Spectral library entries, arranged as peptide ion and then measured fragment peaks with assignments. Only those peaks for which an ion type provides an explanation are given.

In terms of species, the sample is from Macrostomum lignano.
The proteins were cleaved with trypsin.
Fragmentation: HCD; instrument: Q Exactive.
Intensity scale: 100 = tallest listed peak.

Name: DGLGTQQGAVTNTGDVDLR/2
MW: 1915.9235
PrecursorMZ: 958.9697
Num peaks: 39
101.072 9 imm Q
141.066 6 int GT-H2O
159.077 8 int GT
175.119 24 y1
212.103 5 int TQ-H2O
228.135 5 int GLG
230.114 9 int TQ
257.124 13 int QQ
258.145 8 a3
269.125 10 int GTQ-H2O
286.139 14 b3
287.136 6 int GTQ
288.203 100 y2
343.161 7 b4
403.230 13 y3
415.193 5 int GTQQ
416.214 5 a5
426.199 13 b5-H2O
444.209 8 b5
502.299 23 y4
554.257 18 b6-H2O
572.268 6 b6
674.348 17 y6
682.314 9 b7-H2O
728.366 10 y14-H2O²⁺
775.398 14 y7
810.372 6 b9-H2O
828.386 5 b9
872.410 5 y8-NH3
889.438 26 y8
990.486 73 y9
1089.555 41 y10
1160.591 20 y11
1200.589 5 y12-NH3
1217.613 69 y12
1328.654 16 y13-NH3
1345.672 22 y13
1456.698 6 y14-NH3
1473.737 8 y14
Chance of being right: 99%

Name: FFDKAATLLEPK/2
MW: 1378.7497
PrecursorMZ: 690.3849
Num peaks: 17
102.056 9 imm E
120.081 100 imm F
129.102 87 y1-H2O
130.087 12 y1-NH3
147.113 22 y1
226.119 22 int AAT-H2O
226.155 20 y2-H2O
244.129 14 int AAT
244.166 93 y2
267.149 36 a2
295.144 6 b2
355.198 16 y3-H2O
357.212 5 int AATL
391.197 4 b7²⁺
410.171 7 b3
771.458 6 y7
842.497 10 y8
Chance of being right: 99%